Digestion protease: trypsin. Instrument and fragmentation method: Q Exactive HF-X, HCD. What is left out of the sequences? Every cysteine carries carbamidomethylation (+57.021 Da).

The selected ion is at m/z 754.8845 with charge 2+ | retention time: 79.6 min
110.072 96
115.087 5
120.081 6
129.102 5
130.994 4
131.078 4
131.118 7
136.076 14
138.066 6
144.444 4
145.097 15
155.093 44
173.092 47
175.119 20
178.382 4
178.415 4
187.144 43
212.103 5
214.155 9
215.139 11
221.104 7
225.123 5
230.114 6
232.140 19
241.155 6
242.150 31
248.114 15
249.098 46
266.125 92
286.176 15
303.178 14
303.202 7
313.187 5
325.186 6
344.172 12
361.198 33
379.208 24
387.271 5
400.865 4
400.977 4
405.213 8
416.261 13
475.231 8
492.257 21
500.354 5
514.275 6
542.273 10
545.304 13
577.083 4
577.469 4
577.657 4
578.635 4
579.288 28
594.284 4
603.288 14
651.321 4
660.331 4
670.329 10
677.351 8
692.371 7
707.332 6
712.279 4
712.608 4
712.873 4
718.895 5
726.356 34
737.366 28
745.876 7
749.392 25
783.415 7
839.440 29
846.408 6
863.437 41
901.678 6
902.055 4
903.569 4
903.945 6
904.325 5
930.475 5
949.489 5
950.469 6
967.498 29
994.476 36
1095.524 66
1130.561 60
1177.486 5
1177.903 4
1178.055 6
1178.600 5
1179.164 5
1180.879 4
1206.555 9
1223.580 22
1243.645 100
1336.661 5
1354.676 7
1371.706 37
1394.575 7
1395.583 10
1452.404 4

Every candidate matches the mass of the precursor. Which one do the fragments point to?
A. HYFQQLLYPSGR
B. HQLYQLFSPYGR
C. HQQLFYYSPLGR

Answer: B, HQLYQLFSPYGR. Matches (b and y ions) = 6 for A, 16 for B and 6 for C.

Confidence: confident, 99%
Fragment matches: 110.072 Imm-H; 120.081 Imm-F; 136.076 Imm-Y; 175.119 y1; 214.155 int. QL-CO; 232.140 y2; 242.150 int. QL; 248.114 b2-H2O; 249.098 b2-NH3; 266.125 b2; 361.198 b3-H2O; 379.208 b3; 405.213 int. QLY; 475.231 y4-NH3; 492.257 y4; 514.275 a4; 542.273 b4; 579.288 y5; 670.329 b5; 677.351 y11-H2O++; 726.356 y6; 745.876 prec-H2O++; 783.415 b6; 839.440 y7; 930.475 b7; 949.489 y8-H2O; 950.469 y8-NH3; 967.498 y8; 1130.561 y9; 1243.645 y10; 1354.676 y11-NH3; 1371.706 y11